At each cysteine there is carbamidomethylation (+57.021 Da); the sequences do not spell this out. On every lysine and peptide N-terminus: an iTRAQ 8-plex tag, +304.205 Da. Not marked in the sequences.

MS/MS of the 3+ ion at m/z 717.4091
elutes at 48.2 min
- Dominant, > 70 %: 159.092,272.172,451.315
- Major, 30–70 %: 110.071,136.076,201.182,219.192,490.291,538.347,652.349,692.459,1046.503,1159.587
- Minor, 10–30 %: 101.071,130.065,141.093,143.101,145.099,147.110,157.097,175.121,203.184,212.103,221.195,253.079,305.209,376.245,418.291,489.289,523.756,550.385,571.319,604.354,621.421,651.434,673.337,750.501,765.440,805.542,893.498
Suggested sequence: ANPNSEEIWLAAVK (99%)
Chemical formula: C83[13C]14H156N24[15N]2O28
Error: +2.9 ppm
Bond coverage: 9 of 13
Fragment ions:
y1	451.315
y2	550.385
y3	621.421
y4	692.459
y5	805.542
b1	376.245
b2	490.291
b7	1046.503
b8	1159.587
imm(W)	159.092
whole tag	305.209

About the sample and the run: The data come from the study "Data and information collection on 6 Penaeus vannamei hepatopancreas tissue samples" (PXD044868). Sample origin: Penaeus vannamei. Recorded for this sample: material: hepatopancreas; treatment: white spot syndrome virus infection; time: 12 h post infection. For digestion, trypsin was used. Spectra were acquired on Q Exactive HF.